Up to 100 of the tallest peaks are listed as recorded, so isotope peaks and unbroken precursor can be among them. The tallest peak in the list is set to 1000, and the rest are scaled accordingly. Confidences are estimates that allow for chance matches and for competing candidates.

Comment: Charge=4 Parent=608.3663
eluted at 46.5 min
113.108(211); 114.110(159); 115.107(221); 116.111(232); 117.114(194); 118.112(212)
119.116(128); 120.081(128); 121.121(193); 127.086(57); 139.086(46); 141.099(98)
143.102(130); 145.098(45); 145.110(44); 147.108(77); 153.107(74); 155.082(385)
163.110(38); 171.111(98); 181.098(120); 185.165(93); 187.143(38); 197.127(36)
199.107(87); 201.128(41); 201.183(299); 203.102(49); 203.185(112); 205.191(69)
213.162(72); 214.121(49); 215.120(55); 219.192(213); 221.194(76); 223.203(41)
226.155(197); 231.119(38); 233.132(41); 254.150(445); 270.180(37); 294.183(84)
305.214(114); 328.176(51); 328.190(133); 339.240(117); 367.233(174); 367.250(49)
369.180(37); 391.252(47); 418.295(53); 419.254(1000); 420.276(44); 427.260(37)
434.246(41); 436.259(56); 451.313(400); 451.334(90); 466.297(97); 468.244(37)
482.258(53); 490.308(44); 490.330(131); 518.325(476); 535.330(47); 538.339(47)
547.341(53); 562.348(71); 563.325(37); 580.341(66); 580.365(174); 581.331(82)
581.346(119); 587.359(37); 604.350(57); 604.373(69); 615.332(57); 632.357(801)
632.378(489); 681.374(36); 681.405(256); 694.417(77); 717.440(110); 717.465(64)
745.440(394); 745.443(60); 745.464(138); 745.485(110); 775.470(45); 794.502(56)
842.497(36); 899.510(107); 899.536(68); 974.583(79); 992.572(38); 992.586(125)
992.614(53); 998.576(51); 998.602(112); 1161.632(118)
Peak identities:
| m/z | ion |
|---|---|
| 451.313 | y1 |
| 580.365 | y2 |
| 681.405 | y3 |
| 794.502 | y4 |
| 992.586 | y6 |
| 419.254 | b1 |
| 518.325 | b2 |
| 632.357 | b3 |
| 745.443 | b4 |
| 842.497 | b5 |
| 899.536 | b6 |
| 998.602 | b7 |
| 562.348 | y2-H2O |
| 563.325 | y2-NH3 |
| 974.583 | y6-H2O |
| 615.332 | b3-NH3 |
| 391.252 | a1 |
| 490.330 | a2 |
| 604.373 | a3 |
| 254.150 | int(PGV) |
| 270.180 | int(GVI) |
| 367.233 | int(LPGV) |
| 581.331 | int(PGVIVD) |
| 305.214 | tag ion |
| 113.108 | tag reporter |
| 114.110 | tag reporter |
| 115.107 | tag reporter |
| 116.111 | tag reporter |
| 117.114 | tag reporter |
| 118.112 | tag reporter |
| 119.116 | tag reporter |
| 121.121 | tag reporter |
ID: (+304.21)-NVNLPGVIVDLPTLTEK(+304.21)
Certainty: 99%
Mods: an iTRAQ 8-plex tag on the N-terminus and an iTRAQ 8-plex tag on K17 | Theoretical neutral mass: 2429.4355 Da | Mass error: +0.3 ppm | Cleavages seen: 12 of 16 | Source protein: Pyruvate kinase (Ahy_A04g020321, A0A445DHF2) | Protein positions: 174-190 | Residues whose order the peaks leave open: I8-L11, P12-T13

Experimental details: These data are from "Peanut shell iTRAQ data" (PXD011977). Sample: Arachis hypogaea. Conditions of this sample: run type: fraction series; material: shell; extract: high-pH reversed-phase peptide fraction; itraq channels: mixed treatment conditions. Proteins were cut into peptides with trypsin. Instrument used: TripleTOF 5600.